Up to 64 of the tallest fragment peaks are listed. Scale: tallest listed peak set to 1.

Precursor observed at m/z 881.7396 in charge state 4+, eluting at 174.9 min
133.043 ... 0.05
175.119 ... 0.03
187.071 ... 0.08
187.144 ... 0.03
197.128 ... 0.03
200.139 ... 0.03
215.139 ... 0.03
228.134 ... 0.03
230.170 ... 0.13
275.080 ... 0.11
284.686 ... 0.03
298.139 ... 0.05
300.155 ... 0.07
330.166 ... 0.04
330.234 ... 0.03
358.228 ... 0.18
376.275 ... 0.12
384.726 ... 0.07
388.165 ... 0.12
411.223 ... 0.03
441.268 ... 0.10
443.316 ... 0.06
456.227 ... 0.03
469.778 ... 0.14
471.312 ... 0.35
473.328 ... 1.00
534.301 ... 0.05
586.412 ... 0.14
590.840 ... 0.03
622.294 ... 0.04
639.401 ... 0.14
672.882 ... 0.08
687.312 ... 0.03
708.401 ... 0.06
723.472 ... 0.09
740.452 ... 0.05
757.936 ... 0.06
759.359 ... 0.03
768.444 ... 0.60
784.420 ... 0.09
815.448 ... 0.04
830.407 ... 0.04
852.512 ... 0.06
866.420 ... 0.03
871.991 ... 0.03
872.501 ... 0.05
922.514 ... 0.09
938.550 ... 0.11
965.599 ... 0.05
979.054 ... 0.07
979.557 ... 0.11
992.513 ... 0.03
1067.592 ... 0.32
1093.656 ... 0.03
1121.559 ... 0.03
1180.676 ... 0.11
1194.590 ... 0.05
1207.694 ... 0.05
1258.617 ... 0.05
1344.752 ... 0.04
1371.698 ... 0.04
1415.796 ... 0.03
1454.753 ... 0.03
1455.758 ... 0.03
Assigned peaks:
376.28 → y1
473.33 → y2
586.41 → y3
723.47 → y4
852.51 → y5
965.60 → y6
1093.66 → y7
1207.69 → y8
1344.75 → y9
672.88 → y9++
1415.80 → y10
708.40 → y10++
757.94 → y11++
815.45 → y12++
871.99 → y13++
922.51 → y14++
979.05 → y15++
358.23 → b1
471.31 → b2
639.40 → b4
768.44 → b5
938.55 → b7
1067.59 → b8
1180.68 → b9
1454.75 → b11
330.23 → a1
443.32 → a2
740.45 → a5
187.07 → int GE
187.14 → int IT-CO
197.13 → int IT-H2O
200.14 → int NL-CO
215.14 → int IT
228.13 → int NL
275.08 → int C(+57.02)N
298.14 → int PAE
300.16 → int EIG
330.17 → int TLD
388.17 → int LC(+57.02)N
411.22 → int LPAE
133.04 → imm(C(cam))
230.17 → intact tag
979.56 → y15++ M+1
1455.76 → b11 M+1
Best match: (+229.16)-QLPAEIGELC(+57.02)NLITLDVAHNQLEHLPK(+229.16), confident
Calculated monoisotopic mass: 3522.9274 Da
Error: +0.5 ppm
Intensity explained: 84%
Organism: Homo sapiens

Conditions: In terms of species, the sample is from Homo sapiens. Proteolysis was carried out with trypsin. Peptides were fragmented with HCD and the spectra were recorded on Q Exactive.